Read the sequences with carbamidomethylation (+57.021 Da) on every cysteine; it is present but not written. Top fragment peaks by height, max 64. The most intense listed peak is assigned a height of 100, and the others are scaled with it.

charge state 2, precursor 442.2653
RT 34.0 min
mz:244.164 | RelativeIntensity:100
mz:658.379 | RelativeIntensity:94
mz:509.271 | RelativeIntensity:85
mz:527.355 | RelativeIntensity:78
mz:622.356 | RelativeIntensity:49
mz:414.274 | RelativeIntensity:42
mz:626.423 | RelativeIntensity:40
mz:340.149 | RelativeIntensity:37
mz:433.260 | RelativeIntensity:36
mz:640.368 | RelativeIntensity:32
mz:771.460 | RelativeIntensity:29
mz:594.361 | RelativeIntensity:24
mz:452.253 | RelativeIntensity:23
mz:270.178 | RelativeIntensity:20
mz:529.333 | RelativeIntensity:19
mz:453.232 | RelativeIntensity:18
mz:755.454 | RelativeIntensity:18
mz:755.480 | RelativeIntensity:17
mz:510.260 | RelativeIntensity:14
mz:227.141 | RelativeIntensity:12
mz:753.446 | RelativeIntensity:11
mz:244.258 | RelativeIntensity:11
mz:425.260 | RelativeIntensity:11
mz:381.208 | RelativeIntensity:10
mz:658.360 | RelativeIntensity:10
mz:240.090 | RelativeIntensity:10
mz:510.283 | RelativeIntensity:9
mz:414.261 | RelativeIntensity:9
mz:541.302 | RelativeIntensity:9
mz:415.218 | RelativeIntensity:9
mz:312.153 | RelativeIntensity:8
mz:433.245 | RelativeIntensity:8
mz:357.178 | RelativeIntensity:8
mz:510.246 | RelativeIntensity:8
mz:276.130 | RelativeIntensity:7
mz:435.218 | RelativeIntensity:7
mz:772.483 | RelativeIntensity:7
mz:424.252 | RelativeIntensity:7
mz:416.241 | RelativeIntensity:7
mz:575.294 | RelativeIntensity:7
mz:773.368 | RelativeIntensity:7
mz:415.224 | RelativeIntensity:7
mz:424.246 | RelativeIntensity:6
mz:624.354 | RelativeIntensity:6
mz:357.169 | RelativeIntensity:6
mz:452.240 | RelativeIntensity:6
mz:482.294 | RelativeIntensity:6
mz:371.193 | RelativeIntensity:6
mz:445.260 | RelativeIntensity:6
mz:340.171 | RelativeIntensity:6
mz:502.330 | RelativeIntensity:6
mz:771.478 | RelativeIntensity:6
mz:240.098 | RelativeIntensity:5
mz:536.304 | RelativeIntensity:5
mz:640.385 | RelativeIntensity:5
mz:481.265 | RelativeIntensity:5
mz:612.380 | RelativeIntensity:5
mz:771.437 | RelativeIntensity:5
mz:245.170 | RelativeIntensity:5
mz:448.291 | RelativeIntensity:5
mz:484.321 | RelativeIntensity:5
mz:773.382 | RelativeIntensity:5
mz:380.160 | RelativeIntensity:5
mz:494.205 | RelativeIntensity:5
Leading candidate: QEVLGIPK - 0.99
Formula: C40H70N10O12
Precursor error: -1.6 ppm
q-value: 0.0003
Source protein: Uncharacterized protein (NEF87_003044, A0ABY6HW21)
Protein positions: 380-387
Taxon: Candidatus Lokiarchaeum
Stretches of unproven order: G5-I6, P7-K8
Ion assignments:
  244.164 y2+
  509.271 b5-H2O+
  527.355 y5+
  622.356 b6-H2O+
  414.274 y4+
  626.423 y6+
  340.149 b3-NH3+
  433.260 precursor-H2O++
  640.368 b6+
  452.253 b4-H2O+
  453.232 b4-NH3+
  755.454 y7+
  510.260 b5-NH3+
  227.141 y2-NH3+
  357.178 b3+
  240.098 b2-H2O+

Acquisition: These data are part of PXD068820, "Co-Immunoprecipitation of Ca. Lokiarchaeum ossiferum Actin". Species of origin: Candidatus Lokiarchaeum ossiferum. Conditions of this sample: material: formaldehyde-crosslinked cell lysate; treatment: anti-Lokiactin antibody pull-down; extract: immunoprecipitation, on-bead digest. Proteins were cut into peptides with trypsin. Data acquired on timsTOF HT.